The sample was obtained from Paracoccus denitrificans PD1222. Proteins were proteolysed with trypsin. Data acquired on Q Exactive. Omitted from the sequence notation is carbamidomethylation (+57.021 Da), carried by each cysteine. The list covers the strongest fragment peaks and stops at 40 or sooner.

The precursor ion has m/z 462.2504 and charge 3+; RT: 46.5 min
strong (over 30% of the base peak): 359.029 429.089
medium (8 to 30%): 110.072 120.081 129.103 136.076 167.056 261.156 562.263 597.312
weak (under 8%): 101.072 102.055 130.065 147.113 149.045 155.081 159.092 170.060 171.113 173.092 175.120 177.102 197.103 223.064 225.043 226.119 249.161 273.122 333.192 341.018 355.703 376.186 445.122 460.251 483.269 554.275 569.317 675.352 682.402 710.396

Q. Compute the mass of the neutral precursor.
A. In daltons, 1383.729, from (m/z − 1.00728) × 3.

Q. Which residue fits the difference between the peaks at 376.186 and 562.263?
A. The observed gap, 186.077, agrees with the residue mass of tryptophan (W), 186.079.

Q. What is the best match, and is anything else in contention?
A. GRPTANLLWDNK (0.99)

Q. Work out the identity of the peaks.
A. 129.103 = y1-H2O, 147.113 = y1, 159.092 = W immonium, 197.103 = b2-NH3, 261.156 = y2, 273.122 = y4-NH3^2, 355.703 = b7^2, 376.186 = y3, 483.269 = b5, 562.263 = y4, 569.317 = a6, 597.312 = b6, 675.352 = y5, 682.402 = a7, 710.396 = b7

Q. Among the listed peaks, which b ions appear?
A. b5, b6 and b7.

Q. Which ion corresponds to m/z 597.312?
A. For m/z 597.312, the assignment is b6: the first 6 residues (GRPTAN), charge 1+.